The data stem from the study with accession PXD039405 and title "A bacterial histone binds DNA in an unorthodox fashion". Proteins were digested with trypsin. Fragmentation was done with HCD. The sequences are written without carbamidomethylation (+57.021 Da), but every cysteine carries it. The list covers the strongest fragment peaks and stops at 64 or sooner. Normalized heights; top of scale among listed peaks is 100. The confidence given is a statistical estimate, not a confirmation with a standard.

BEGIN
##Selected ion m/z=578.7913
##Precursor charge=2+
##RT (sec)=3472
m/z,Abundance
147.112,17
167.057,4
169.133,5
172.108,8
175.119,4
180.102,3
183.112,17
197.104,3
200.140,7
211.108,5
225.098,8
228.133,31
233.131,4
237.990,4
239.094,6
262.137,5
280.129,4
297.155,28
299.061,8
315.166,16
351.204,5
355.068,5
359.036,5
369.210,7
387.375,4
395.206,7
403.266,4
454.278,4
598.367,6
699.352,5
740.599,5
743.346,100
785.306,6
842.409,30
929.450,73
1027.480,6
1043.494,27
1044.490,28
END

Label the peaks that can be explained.
175.119  y1
395.206  y3
743.346  y6
842.409  y7
929.450  y8
1043.494  y9
228.133  b2
315.166  b3
211.108  b2-NH3
297.155  b3-H2O
200.140  a2
1044.490  y9 M+1

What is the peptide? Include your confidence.
INSVYGQGYR
Probability: 0.99

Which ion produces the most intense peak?
The signal at m/z 743.346 is annotated y6: the last 6 residues (YGQGYR), charge 1+.

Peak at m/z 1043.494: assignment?
The peak at m/z 1043.494 comes from y9, that is, the last 9 residues (NSVYGQGYR), charge 1+.

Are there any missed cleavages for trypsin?
No missed sites.

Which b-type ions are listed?
b2 and b3.